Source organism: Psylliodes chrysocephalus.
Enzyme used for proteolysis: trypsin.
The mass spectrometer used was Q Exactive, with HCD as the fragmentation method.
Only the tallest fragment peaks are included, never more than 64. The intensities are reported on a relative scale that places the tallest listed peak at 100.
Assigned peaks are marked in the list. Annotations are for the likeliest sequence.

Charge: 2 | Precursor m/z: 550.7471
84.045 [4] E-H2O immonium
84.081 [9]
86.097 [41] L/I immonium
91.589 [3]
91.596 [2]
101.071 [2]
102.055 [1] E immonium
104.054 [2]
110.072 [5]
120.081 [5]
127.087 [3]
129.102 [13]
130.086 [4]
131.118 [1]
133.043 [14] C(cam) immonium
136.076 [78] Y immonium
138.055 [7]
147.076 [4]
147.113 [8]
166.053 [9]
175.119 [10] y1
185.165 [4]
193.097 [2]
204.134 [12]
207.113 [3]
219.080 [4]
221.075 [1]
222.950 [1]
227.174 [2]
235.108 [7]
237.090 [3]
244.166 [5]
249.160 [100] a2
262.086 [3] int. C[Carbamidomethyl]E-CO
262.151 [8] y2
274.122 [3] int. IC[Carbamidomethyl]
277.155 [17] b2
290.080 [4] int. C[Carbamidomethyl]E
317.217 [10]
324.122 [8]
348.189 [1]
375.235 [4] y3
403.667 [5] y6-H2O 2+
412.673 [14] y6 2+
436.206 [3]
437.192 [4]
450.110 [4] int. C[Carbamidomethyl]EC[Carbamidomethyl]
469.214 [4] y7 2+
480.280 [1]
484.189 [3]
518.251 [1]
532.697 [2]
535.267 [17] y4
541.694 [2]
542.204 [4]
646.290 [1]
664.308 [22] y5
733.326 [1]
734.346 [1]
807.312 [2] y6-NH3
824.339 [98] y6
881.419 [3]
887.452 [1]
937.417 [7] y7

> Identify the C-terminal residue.
Residue: arginine (R).

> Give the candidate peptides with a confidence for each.
YIC[Carbamidomethyl]EC[Carbamidomethyl]ISR [confident]